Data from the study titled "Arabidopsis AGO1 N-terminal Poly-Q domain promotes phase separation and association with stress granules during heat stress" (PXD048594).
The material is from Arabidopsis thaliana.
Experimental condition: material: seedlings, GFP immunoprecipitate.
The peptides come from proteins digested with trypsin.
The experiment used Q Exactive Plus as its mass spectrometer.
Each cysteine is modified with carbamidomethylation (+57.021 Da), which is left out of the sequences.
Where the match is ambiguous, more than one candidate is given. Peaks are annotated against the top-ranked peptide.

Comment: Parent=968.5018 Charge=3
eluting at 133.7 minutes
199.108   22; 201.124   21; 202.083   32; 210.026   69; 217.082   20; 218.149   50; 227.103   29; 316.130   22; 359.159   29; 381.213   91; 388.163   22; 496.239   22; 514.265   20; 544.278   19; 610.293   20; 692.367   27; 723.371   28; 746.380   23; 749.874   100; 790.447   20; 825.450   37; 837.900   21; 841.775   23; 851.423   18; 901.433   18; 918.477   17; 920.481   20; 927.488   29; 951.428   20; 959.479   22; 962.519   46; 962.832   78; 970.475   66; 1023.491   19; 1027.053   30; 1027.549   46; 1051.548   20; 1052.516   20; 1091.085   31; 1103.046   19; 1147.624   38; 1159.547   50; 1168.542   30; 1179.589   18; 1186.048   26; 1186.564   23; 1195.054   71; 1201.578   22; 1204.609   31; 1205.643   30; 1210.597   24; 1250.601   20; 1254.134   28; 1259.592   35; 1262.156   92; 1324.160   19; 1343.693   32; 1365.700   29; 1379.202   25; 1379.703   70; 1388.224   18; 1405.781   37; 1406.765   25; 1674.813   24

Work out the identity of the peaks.
ion	m/z
y2	218.15
y3	381.21
y4	496.24
y5	610.29
y6	723.37
y7	851.42
y9	1051.55
y10	1179.59
y12	1405.78
b2	201.12
b8	970.48
b11 2+	692.37
b12 2+	749.87
b17 2+	1027.05
b18 2+	1091.09
b19 2+	1147.62
b21 2+	1262.16
b22 2+	1343.69
b23 2+	1379.20
b11-H2O	1365.70
b15-NH3 2+	918.48
p-H2O 3+	962.52
p-NH3 3+	962.83
internal-IDRE	514.27
b17 2+ M+1	1027.55
b23 2+ M+1	1379.70

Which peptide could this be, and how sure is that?
1. VTCQRPIDREKDILQTVQLNDYAK (99%)

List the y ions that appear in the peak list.
y2, y3, y4, y5, y6, y7, y9, y10 and y12.